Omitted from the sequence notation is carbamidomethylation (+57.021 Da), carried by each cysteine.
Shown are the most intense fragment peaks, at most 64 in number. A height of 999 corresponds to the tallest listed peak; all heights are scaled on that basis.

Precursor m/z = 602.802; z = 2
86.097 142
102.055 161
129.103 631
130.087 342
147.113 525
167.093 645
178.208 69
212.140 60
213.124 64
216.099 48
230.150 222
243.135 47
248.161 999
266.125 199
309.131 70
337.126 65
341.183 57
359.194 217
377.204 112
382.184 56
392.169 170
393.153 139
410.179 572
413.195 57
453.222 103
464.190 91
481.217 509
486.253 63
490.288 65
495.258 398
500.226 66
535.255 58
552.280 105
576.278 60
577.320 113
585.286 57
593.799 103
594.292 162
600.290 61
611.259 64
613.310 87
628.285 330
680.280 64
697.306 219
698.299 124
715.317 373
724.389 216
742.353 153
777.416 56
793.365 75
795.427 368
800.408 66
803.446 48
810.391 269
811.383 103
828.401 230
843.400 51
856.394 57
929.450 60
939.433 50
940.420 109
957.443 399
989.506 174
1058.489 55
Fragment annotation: no assignments
Assignment: unassigned
Observed mass: 1203.589 Da

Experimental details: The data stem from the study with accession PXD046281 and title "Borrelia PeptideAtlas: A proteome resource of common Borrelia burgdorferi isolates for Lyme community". Taxonomy: Borreliella burgdorferi.